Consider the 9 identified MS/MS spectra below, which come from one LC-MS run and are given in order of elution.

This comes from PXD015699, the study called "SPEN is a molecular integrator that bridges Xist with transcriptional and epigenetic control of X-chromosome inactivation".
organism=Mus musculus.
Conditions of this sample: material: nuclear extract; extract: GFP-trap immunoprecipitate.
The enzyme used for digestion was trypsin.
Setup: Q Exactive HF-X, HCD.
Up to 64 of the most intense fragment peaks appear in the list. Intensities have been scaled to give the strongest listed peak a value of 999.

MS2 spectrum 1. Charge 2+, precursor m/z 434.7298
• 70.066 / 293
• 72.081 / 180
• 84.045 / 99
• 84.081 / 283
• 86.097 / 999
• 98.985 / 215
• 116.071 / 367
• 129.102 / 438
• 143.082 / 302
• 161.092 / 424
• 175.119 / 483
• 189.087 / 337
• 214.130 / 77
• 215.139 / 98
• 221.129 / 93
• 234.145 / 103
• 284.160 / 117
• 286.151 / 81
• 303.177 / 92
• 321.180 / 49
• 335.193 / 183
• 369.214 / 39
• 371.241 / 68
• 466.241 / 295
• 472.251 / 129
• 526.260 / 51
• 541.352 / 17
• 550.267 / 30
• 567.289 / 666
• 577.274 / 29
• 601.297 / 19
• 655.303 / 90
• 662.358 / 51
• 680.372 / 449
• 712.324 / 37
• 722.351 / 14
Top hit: STLTYQR
Probability correct: 99%
Chemical formula: C37H61N11O13
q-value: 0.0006
Neutral mass: 867.445 Da
Assignments: immonium Q-NH3 84.045 | immonium L/I 86.097 | a2 161.092 | y1 175.119 | b2 189.087 | TL internal 215.139 | b3-H2O 284.160 | y2-NH3 286.151 | y2 303.177 | y3 466.241 | y4-NH3 550.267 | y4 567.289 | y5-H2O 662.358 | y5 680.372

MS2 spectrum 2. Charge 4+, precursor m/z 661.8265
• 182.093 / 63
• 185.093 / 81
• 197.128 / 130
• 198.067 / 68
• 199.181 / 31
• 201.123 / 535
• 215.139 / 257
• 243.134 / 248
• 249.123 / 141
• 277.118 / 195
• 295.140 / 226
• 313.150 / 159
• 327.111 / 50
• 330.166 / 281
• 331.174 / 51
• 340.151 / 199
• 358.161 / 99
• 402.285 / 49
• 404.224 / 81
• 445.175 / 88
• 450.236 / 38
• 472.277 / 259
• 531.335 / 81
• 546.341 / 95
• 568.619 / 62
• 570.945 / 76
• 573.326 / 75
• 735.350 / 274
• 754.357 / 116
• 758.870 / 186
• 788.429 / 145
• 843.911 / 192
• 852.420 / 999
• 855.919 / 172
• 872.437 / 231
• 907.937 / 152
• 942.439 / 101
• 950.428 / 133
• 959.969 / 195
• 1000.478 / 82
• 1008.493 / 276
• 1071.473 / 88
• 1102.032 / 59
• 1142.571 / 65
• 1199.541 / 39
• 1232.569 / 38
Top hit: SLELDAPSQPVNNHHAHSHTPVEK
Probability correct: 90%
Chemical formula: C113H174N36O38
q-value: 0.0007
Neutral mass: 2643.277 Da
Assignments: PS internal 185.093 | PV internal 197.128 | b2 201.123 | LE-CO internal 215.139 | LE internal 243.134 | PSQ-H2O internal 295.140 | PSQ internal 313.150 | b3 330.166 | ELD-H2O internal 340.151 | ELD internal 358.161 | y4 472.277 | y15^3+ 568.619 | b16^3+ 570.945 | y5 573.326 | y13^2+ 754.357 | y15-NH3^2+ 843.911 | y15^2+ 852.420 | b16^2+ 855.919 | y16-NH3^2+ 907.937 | y17^2+ 959.969 | y18^2+ 1008.493 | y10 1142.571

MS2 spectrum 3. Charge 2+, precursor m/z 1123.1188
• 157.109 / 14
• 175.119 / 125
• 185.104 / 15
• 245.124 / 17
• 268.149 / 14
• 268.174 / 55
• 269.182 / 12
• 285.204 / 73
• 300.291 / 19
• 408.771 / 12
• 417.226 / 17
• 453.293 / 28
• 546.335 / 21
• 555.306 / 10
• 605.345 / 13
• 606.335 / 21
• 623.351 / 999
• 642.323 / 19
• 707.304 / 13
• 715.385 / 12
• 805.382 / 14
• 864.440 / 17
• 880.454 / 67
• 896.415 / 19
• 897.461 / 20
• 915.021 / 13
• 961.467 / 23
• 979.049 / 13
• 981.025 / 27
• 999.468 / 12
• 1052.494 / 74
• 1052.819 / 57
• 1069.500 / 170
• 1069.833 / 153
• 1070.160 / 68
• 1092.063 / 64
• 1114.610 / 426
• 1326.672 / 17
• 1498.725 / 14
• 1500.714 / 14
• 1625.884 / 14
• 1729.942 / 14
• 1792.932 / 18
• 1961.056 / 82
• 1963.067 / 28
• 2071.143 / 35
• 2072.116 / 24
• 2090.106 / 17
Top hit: KRPAPQQIQQVQQQAVQNR
Probability correct: 90%
Chemical formula: C94H161N35O29
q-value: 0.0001
Neutral mass: 2244.223 Da
Assignments: y1-H2O 157.109 | y1 175.119 | b2-NH3 268.174 | b2 285.204 | y3 417.226 | b4 453.293 | y6 715.385 | b16^2+ 915.021 | b17^2+ 979.049 | y17^2+ 981.025 | precursor-NH3^2+ 1114.610 | y11 1326.672 | b15 1729.942 | y15 1792.932 | y17 1961.056 | b18 2071.143

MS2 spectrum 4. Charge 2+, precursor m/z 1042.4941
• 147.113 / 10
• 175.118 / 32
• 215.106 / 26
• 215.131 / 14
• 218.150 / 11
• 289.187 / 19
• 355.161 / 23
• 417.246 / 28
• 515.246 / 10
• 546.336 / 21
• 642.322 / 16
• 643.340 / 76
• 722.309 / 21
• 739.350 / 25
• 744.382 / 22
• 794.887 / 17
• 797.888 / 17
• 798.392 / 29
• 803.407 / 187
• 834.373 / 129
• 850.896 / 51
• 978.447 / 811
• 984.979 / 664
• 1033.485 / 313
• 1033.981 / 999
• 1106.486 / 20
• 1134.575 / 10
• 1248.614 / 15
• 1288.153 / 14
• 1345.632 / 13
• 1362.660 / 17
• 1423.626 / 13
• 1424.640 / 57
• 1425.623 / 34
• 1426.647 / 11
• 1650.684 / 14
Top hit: DFSESRNNRFSTPEQAAK
Probability correct: 99%
Chemical formula: C87H134N28O32
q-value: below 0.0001
Neutral mass: 2082.974 Da
Assignments: y1 147.113 | y2 218.150 | y3 289.187 | PEQ internal 355.161 | y4 417.246 | y6 643.340 | b6 722.309 | y7 744.382 | y14-NH3^2+ 794.887 | y14^2+ 803.407 | b14^2+ 834.373 | y17^2+ 984.979 | precursor-H2O^2+ 1033.485 | precursor-NH3^2+ 1033.981 | b9 1106.486 | y12-NH3 1345.632 | y12 1362.660 | b12-H2O 1423.626

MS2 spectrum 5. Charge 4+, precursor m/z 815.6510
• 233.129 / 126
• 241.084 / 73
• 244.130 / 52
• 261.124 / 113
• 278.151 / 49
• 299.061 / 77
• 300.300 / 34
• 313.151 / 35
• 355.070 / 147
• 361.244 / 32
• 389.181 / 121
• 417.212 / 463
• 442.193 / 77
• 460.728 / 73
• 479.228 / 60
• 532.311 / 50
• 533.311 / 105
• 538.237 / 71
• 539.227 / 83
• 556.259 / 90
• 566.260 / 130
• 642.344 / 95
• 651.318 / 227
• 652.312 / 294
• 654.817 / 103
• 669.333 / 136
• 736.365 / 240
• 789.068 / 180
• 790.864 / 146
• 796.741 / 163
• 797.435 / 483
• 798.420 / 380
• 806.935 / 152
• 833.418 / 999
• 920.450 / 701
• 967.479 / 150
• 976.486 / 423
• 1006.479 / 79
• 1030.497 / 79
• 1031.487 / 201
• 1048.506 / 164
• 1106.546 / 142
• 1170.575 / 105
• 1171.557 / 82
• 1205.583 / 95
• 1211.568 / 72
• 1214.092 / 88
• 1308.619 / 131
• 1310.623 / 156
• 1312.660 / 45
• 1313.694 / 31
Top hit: AATSEPHPRPEHPKESSLPYQSPGLSNSMK
Probability correct: 90%
Chemical formula: C140H219N41O47S
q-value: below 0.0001
Neutral mass: 3258.575 Da
Assignments: b3 244.130 | y2-NH3 261.124 | y2 278.151 | b4-H2O 313.151 | PYQ internal 389.181 | y8^2+ 417.212 | b5-H2O 442.193 | y9^2+ 460.728 | y4 479.228 | y5 566.260 | PKESSL internal 642.344 | b18^3+ 651.318 | y12^2+ 654.817 | y7 736.365 | y8 833.418 | y9 920.450 | b18-H2O^2+ 967.479 | b18^2+ 976.486 | y10-H2O 1030.497 | y10-NH3 1031.487 | y10 1048.506 | b20^2+ 1106.546 | b21^2+ 1170.575 | b22-NH3^2+ 1205.583 | y11 1211.568 | b22^2+ 1214.092 | y12 1308.619 | b12 1310.623

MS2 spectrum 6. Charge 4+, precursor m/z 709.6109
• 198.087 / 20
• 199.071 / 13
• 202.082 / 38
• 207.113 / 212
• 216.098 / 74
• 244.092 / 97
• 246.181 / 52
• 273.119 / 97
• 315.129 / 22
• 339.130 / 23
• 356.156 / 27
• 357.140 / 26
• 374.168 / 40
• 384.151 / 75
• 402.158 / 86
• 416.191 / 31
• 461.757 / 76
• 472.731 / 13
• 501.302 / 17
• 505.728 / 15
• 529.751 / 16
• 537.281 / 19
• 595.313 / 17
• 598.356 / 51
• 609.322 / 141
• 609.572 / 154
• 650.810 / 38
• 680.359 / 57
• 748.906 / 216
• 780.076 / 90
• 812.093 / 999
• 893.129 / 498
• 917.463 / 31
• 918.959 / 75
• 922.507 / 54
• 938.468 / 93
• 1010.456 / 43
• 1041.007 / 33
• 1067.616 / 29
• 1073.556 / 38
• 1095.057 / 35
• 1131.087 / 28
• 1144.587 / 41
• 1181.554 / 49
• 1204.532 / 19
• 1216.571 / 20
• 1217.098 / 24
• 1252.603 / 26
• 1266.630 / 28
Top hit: SAGGEPGLEAGRAADSGERPLATSPPGTVK
Probability correct: 90%
Chemical formula: C118H195N37O44
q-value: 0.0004
Neutral mass: 2834.414 Da
Assignments: b3-H2O 198.087 | b3 216.098 | GGE internal 244.092 | y2 246.181 | b4 273.119 | AGGE internal 315.129 | a5 374.168 | b5-H2O 384.151 | b5 402.158 | y5 501.302 | y6 598.356 | y15^2+ 748.906 | y25^3+ 812.093 | y28^3+ 893.129 | y11 1067.616

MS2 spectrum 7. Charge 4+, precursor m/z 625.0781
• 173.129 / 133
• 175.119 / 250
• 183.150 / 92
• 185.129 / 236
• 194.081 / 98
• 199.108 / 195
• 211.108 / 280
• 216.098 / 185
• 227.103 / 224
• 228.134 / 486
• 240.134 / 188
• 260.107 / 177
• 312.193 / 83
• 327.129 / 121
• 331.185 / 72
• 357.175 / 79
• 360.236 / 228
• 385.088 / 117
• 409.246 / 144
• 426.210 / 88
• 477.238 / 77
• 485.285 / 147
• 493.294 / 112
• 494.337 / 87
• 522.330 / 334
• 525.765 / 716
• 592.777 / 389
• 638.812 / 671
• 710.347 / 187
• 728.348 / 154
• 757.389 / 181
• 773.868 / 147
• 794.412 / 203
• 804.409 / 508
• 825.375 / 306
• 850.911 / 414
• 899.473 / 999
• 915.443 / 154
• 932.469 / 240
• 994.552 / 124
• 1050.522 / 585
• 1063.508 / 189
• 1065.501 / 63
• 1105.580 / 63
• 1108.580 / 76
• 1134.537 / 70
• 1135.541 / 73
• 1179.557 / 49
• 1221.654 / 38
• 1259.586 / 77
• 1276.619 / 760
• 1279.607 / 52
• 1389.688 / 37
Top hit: VQESQKPPTLIPEPKDSQSNFK
Probability correct: 90%
Chemical formula: C110H177N29O37
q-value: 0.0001
Neutral mass: 2496.283 Da
Assignments: PT internal 199.108 | b2-NH3 211.108 | SQ internal 216.098 | PE internal 227.103 | b2 228.134 | PTL internal 312.193 | b3 357.175 | PPTL internal 409.246 | y11^3+ 426.210 | y8^2+ 477.238 | PPTLI internal 522.330 | y9^2+ 525.765 | y11^2+ 638.812 | y6 710.347 | y20^3+ 757.389 | y7 825.375 | y16^2+ 899.473 | y9 1050.522 | y10 1179.557 | y11-NH3 1259.586 | y11 1276.619 | y12 1389.688

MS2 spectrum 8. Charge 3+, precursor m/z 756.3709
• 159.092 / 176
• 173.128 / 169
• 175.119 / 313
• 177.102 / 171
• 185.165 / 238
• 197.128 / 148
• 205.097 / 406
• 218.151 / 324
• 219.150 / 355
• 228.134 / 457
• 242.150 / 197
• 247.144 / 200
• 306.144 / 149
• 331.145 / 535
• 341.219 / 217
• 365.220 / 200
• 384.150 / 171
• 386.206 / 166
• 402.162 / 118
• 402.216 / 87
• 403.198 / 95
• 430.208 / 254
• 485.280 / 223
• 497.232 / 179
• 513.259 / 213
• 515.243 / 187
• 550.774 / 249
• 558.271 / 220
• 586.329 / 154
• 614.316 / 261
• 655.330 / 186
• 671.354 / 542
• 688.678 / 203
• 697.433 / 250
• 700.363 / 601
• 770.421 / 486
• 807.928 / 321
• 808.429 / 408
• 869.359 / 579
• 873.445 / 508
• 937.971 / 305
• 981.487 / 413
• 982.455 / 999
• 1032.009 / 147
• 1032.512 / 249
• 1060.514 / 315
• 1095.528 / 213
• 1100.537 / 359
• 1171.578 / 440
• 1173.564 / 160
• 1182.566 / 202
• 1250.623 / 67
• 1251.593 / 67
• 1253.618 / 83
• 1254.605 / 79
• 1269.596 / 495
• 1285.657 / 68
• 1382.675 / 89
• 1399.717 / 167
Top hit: FGTSEMSKPFRIGFEGMFAK
Probability correct: 90%
Chemical formula: C104H155N25O28S2
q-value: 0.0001
Neutral mass: 2266.091 Da
Assignments: a2 177.102 | b2 205.097 | y2 218.151 | b3 306.144 | y3 365.220 | y12^2+ 700.363 | y14^2+ 807.928 | y14^2+ 13C 808.429 | y15^2+ 873.445 | y16^2+ 937.971 | y17^2+ 981.487 | y18^2+ 1032.009 | y18^2+ 13C 1032.512 | y19^2+ 1060.514 | b11-NH3 1251.593 | y11-NH3 1285.657 | y12-NH3 1382.675 | y12 1399.717

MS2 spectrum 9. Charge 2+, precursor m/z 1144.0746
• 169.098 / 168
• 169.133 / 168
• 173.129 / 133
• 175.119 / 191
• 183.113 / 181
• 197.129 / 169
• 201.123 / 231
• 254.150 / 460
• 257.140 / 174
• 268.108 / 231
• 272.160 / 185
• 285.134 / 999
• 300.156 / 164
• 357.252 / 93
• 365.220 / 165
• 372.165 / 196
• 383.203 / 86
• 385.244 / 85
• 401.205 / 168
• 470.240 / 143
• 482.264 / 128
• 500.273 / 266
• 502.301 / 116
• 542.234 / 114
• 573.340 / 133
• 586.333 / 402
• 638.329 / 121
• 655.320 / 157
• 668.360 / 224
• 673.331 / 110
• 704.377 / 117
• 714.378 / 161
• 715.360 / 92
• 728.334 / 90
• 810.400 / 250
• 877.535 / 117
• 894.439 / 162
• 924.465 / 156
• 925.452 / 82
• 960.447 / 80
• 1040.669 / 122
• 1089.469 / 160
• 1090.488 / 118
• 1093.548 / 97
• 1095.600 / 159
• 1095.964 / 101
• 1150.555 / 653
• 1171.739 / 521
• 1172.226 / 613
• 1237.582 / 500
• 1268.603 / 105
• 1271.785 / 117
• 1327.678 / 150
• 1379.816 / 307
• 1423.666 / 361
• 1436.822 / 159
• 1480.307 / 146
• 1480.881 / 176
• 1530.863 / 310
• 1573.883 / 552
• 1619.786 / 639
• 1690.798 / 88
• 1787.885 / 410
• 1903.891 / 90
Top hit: VTALDPAPVWSPEGYMALQNK
Probability correct: 99%
Chemical formula: C104H159N25O31S
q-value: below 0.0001
Neutral mass: 2286.135 Da
Assignments: a2 173.129 | b2-H2O 183.113 | b2 201.123 | b3-H2O 254.150 | b3 272.160 | ALD internal 300.156 | a4 357.252 | PAPV internal 365.220 | b4 385.244 | TALD internal 401.205 | PVWS internal 470.240 | b5-H2O 482.264 | b5 500.273 | y4 502.301 | y5 573.340 | PAPVWS internal 638.329 | b7 668.360 | y6 704.377 | y14^2+ 810.400 | y16^2+ 894.439 | y8 924.465 | y10 1150.555 | y11 1237.582 | y12 1423.666 | y14 1619.786 | y15 1690.798 | y16 1787.885